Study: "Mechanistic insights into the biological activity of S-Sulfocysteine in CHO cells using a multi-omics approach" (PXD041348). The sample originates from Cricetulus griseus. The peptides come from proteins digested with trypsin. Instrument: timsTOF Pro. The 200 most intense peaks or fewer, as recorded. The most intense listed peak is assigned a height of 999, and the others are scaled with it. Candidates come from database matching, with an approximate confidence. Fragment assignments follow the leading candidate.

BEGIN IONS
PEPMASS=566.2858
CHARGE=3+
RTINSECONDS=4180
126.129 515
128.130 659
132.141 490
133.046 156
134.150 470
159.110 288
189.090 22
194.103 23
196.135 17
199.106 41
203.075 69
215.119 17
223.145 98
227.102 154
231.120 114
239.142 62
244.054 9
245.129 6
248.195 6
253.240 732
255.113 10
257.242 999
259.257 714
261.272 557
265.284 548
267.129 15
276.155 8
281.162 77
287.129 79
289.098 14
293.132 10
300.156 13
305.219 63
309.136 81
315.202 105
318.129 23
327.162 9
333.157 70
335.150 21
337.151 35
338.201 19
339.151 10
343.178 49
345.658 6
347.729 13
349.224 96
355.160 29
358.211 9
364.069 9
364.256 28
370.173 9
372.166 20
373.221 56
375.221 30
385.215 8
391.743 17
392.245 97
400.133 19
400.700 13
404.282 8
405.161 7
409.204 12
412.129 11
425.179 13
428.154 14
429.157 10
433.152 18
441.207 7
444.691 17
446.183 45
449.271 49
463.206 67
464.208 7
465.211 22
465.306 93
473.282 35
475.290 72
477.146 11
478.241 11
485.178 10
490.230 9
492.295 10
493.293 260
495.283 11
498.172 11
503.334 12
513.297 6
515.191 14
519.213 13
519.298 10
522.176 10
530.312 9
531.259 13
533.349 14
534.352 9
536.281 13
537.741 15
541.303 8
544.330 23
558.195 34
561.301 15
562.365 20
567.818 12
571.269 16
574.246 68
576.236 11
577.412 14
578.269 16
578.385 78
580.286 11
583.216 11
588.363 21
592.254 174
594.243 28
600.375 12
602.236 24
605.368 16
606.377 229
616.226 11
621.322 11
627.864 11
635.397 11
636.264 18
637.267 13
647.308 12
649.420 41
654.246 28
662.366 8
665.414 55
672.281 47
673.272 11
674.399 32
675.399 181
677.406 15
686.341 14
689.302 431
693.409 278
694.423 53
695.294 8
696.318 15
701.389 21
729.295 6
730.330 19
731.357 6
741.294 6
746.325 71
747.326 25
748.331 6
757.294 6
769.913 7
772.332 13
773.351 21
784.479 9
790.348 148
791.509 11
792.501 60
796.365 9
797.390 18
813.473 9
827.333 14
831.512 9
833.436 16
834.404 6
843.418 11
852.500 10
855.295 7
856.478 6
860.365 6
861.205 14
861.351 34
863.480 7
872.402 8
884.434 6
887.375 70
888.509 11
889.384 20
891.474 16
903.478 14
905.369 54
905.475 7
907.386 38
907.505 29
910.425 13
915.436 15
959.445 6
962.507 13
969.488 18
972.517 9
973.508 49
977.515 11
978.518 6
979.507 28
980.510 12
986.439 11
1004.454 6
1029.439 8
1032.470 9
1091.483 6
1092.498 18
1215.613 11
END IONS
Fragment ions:
126.129 reporter
128.130 reporter
132.141 reporter
134.150 reporter
335.150 y2+
337.151 internal-PEQ-H2O
355.160 internal-PEQ
392.245 b1+
446.183 y3-NH3+
463.206 y3+
464.208 y3+ iso1
493.293 b2+
515.191 internal-PEQC(+57.02)
578.385 a3+
588.363 b3-H2O+
592.254 y4+
606.377 b3+
665.414 a4+
672.281 y5-NH3+
675.399 b4-H2O+
689.302 y5+
693.409 b4+
772.332 y6-H2O+
790.348 y6+
887.375 y7-H2O+
905.369 y7+
907.505 b6+
986.439 y8-H2O+
1004.454 y8+
1091.483 y9+
Rank 1: (+304.21)-STLSVDTPEQC(+57.02)R (firm)
Modifications: a TMTpro tag on the N-terminus and carbamidomethylation on C11
Formula: C63[13C]7H118N18[15N]2O26S
Mass error: -3.9 ppm
Matched intensity: 37%
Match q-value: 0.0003
Order taken from the database: C11-R12